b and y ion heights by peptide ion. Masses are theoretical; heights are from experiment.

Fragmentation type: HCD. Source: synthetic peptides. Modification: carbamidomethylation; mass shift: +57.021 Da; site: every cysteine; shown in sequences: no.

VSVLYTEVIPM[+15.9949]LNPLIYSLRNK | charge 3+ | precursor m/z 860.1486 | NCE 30
* [147.113, 2] y1
* [187.108, 7] b2
* [261.156, 2] y2
* [286.176, 20] b3
* [399.260, 8] b4
* [417.257, 3] y3
* [552.332, 3] y9(2+)
* [562.324, 3] b5
* [617.373, 6] y5
* [665.896, 2] y11(2+)
* [739.413, 3] y12(2+)
* [780.436, 21] y6
* [787.940, 100] y13(2+)
* [792.414, 3] b7
* [844.482, 22] y14(2+)
* [893.520, 6] y7
* [894.016, 7] y15(2+)
* [958.537, 9] y16(2+)
* [1006.604, 2] y8
* [1009.061, 17] y17(2+)
* [1090.593, 13] y18(2+)
* [1103.657, 22] y9
* [1147.135, 3] y19(2+)
* [1217.700, 8] y10
* [1330.784, 6] y11
* [1574.872, 24] y13
* [1687.956, 3] y14

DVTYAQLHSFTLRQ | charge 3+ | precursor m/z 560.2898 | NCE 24
* [147.076, 1] y1
* [215.103, 20] b2
* [303.178, 1] y2
* [316.150, 6] b3
* [416.262, 1] y3
* [444.738, 1] y7(2+)
* [479.214, 1] b4
* [501.280, 2] y8(2+)
* [517.309, 1] y4
* [550.251, 1] b5
* [565.309, 3] y9(2+)
* [600.828, 24] y10(2+)
* [664.378, 1] y5
* [682.359, 27] y11(2+)
* [732.883, 100] y12(2+)
* [751.410, 4] y6
* [782.418, 1] y13(2+)
* [888.469, 3] y7
* [1001.553, 1] y8
* [1129.611, 1] y9
* [1200.648, 1] y10

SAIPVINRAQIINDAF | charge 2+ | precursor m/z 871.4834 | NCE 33
* [159.076, 44] b2
* [166.086, 34] y1
* [237.123, 23] y2
* [272.160, 28] b3
* [352.150, 7] y3
* [466.193, 9] y4
* [468.282, 10] b5
* [525.806, 4] b10(2+)
* [579.277, 6] y5
* [581.366, 4] b6
* [582.348, 4] b11(2+)
* [692.361, 2] y6
* [735.907, 3] y13(2+)
* [792.449, 1] y14(2+)
* [851.510, 8] b8
* [922.547, 8] b9
* [1047.558, 5] y9
* [1050.605, 29] b10
* [1161.601, 23] y10
* [1163.690, 33] b11
* [1274.685, 24] y11
* [1276.774, 28] b12
* [1373.754, 10] y12
* [1390.817, 6] b13
* [1470.806, 100] y13
* [1505.844, 4] b14
* [1576.881, 1] b15

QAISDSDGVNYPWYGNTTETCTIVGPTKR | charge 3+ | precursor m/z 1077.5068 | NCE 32
* [175.119, 30] y1
* [200.103, 67] b2
* [303.214, 4] y2
* [313.187, 51] b3
* [400.219, 3] b4
* [501.314, 20] y4
* [558.336, 100] y5
* [566.811, 4] y10(2+)
* [657.404, 54] y6
* [717.305, 5] b7
* [732.380, 3] y13(2+)
* [770.488, 17] y7
* [774.326, 4] b8
* [789.401, 2] y14(2+)
* [817.912, 16] y15(2+)
* [871.536, 17] y8
* [873.395, 4] b9
* [899.444, 16] y16(2+)
* [987.438, 7] b10
* [992.483, 7] y17(2+)
* [1031.567, 18] y9
* [1041.010, 61] y18(2+)
* [1122.541, 17] y19(2+)
* [1132.614, 22] y10
* [1150.501, 8] b11
* [1179.563, 10] y20(2+)
* [1257.608, 5] y22(2+)
* [1261.657, 18] y11
* [1362.705, 21] y12
* [1463.752, 15] y13
* [1577.795, 8] y14
* [1634.817, 31] y15
* [1797.880, 11] y16

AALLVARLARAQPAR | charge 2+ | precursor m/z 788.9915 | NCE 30
* [175.119, 100] y1
* [256.166, 48] b3
* [343.209, 41] y3
* [369.250, 38] b4
* [468.318, 19] b5
* [471.267, 12] y4
* [518.343, 8] b10(2+)
* [519.818, 12] y9(2+)
* [542.305, 31] y5
* [604.870, 11] y11(2+)
* [617.891, 19] b12(2+)
* [661.412, 12] y12(2+)
* [695.456, 26] b7
* [701.936, 76] b14(2+)
* [808.540, 13] b8
* [882.527, 19] y8
* [1106.716, 10] b11
* [1234.774, 11] b12
* [1402.864, 23] b14

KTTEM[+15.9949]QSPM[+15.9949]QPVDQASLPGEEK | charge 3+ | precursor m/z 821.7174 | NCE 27
* [147.113, 2] y1
* [230.150, 2] b2
* [276.155, 7] y2
* [331.198, 2] b3
* [405.198, 2] y3
* [411.687, 4] b7(2+)
* [460.240, 5] b4
* [462.219, 4] y4
* [533.731, 12] b9(2+)
* [559.272, 100] y5
* [597.760, 12] b10(2+)
* [607.276, 4] b5
* [635.320, 35] y12(2+)
* [646.286, 4] b11(2+)
* [672.356, 15] y6
* [695.821, 4] b12(2+)
* [699.349, 1] y13(2+)
* [735.334, 10] b6
* [753.334, 3] b13(2+)
* [759.388, 34] y7
* [817.363, 3] b14(2+)
* [821.393, 39] y15(2+)
* [822.366, 70] b7
* [830.425, 27] y8
* [852.882, 7] b15(2+)
* [864.909, 2] y16(2+)
* [919.419, 2] b8
* [952.940, 1] b17(2+)
* [958.484, 14] y9
* [1002.456, 8] y18(2+)
* [1066.454, 20] b9
* [1073.511, 45] y10
* [1172.579, 8] y11
* [1194.513, 36] b10
* [1269.632, 45] y12
* [1390.634, 3] b12
* [1397.691, 3] y13
* [1505.661, 1] b13

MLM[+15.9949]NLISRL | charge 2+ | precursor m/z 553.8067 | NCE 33
* [132.102, 9] y1
* [245.132, 24] b2
* [288.203, 8] y2
* [375.235, 56] y3
* [392.167, 12] b3
* [431.744, 13] y7(2+)
* [488.319, 93] y4
* [506.210, 6] b4
* [601.403, 35] y5
* [619.294, 9] b5
* [715.446, 100] y6
* [862.482, 80] y7
* [975.566, 14] y8

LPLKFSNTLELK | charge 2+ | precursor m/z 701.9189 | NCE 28
* [147.113, 14] y1
* [211.144, 31] b2
* [260.197, 26] y2
* [324.228, 14] b3
* [389.239, 14] y3
* [452.323, 13] b4
* [540.308, 15] y9(2+)
* [572.324, 8] b10(2+)
* [596.850, 12] y10(2+)
* [599.392, 8] b5
* [645.377, 100] y11(2+)
* [686.424, 3] b6
* [717.414, 6] y6
* [804.446, 27] y7
* [901.514, 4] b8
* [951.515, 69] y8
* [1014.598, 11] b9
* [1079.609, 38] y9
* [1143.641, 31] b10
* [1192.694, 25] y10
* [1256.725, 11] b11
* [1289.746, 5] y11

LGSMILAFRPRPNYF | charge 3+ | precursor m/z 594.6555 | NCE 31
* [166.086, 1] y1
* [171.113, 8] b2
* [258.145, 4] b3
* [329.150, 1] y2
* [389.185, 1] b4
* [475.254, 1] y7(2+)
* [502.269, 1] b5
* [540.245, 1] y4
* [548.788, 1] y8(2+)
* [584.307, 5] y9(2+)
* [640.849, 17] y10(2+)
* [696.346, 1] y5
* [697.391, 24] y11(2+)
* [727.408, 1] b13(2+)
* [762.911, 15] y12(2+)
* [793.399, 4] y6
* [806.427, 43] y13(2+)
* [834.938, 100] y14(2+)
* [1167.606, 1] y9

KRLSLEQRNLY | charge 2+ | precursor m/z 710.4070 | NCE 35
* [182.081, 22] y1
* [285.203, 37] b2
* [295.165, 11] y2
* [364.227, 4] b6(2+)
* [398.287, 6] b3
* [409.208, 1] y3
* [428.256, 4] b7(2+)
* [506.307, 48] b8(2+)
* [563.328, 49] b9(2+)
* [565.309, 12] y4
* [598.404, 13] b5
* [619.870, 22] b10(2+)
* [646.359, 35] y10(2+)
* [693.368, 100] y5
* [727.446, 62] b6
* [822.410, 12] y6
* [855.505, 10] b7
* [935.495, 12] y7
* [1022.527, 29] y8
* [1135.611, 43] y9

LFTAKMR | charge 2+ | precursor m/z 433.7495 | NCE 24
* [175.119, 30] y1
* [261.160, 23] b2
* [303.673, 25] y5(2+)
* [306.159, 3] y2
* [362.207, 4] b3
* [377.207, 41] y6(2+)
* [505.292, 20] y4
* [561.340, 5] b5
* [606.339, 100] y5
* [753.408, 18] y6

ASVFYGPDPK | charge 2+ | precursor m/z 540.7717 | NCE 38
* [147.113, 7] y1
* [159.076, 9] b2
* [244.166, 100] y2
* [258.145, 7] b3
* [359.193, 1] y3
* [405.213, 1] b4
* [412.203, 1] y7(2+)
* [456.245, 7] y4
* [505.253, 1] y9(2+)
* [513.267, 31] y5
* [676.330, 26] y6
* [823.398, 24] y7
* [922.467, 3] y8
* [1009.499, 1] y9

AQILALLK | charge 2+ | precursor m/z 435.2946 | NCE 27
* [147.113, 6] y1
* [200.103, 64] b2
* [260.197, 11] y2
* [279.205, 1] y5(2+)
* [313.187, 7] b3
* [335.747, 1] y6(2+)
* [373.281, 9] y3
* [399.776, 2] y7(2+)
* [426.271, 1] b4
* [444.318, 16] y4
* [497.308, 1] b5
* [557.402, 40] y5
* [610.392, 1] b6
* [670.486, 100] y6
* [798.545, 2] y7

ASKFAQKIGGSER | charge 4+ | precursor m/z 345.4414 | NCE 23
* [159.076, 2] b2
* [175.119, 3] y1
* [196.100, 1] y3(2+)
* [224.611, 1] y4(2+)
* [253.122, 1] y5(2+)
* [253.142, 1] b5(2+)
* [287.171, 1] b3
* [292.163, 1] y8(3+)
* [304.162, 4] y2
* [309.664, 3] y6(2+)
* [315.842, 1] y9(3+)
* [364.865, 1] y10(3+)
* [373.711, 6] y7(2+)
* [391.194, 3] y3
* [407.563, 17] y11(3+)
* [434.240, 4] b4
* [436.574, 100] y12(3+)
* [437.741, 5] y8(2+)
* [448.215, 5] y4
* [473.259, 16] y9(2+)
* [494.782, 1] b10(2+)
* [505.237, 32] y5
* [546.793, 59] y10(2+)
* [610.841, 1] y11(2+)
* [618.321, 12] y6
* [633.336, 1] b6
* [746.416, 3] y7
* [874.474, 1] y8